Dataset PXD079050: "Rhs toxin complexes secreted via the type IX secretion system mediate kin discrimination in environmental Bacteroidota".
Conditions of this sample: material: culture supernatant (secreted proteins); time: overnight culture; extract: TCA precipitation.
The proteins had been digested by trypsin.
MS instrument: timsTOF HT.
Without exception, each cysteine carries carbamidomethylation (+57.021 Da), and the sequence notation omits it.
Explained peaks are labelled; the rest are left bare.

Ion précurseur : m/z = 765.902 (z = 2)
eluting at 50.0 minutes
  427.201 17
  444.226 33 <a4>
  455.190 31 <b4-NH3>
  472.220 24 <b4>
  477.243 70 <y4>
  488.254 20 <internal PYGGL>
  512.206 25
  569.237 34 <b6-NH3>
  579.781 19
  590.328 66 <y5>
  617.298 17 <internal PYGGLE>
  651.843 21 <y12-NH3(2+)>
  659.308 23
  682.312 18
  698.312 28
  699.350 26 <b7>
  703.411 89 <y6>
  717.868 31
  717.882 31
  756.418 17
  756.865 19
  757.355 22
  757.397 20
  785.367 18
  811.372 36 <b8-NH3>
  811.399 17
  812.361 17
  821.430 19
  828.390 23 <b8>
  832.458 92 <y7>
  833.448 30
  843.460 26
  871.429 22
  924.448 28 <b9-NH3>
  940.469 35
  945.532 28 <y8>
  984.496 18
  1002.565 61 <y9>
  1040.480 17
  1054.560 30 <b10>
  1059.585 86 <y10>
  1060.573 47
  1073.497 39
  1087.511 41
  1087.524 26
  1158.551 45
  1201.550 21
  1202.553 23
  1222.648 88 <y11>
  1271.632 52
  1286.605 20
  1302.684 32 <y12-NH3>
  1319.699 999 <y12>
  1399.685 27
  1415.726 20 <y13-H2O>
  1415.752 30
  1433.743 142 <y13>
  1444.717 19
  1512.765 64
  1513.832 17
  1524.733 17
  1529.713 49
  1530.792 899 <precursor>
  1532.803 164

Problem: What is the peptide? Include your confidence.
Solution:
1) PNPYGGLEILSNTR (confidence 99%)

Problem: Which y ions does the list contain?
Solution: y4, y5, y6, y7, y8, y9, y10, y11, y12 and y13.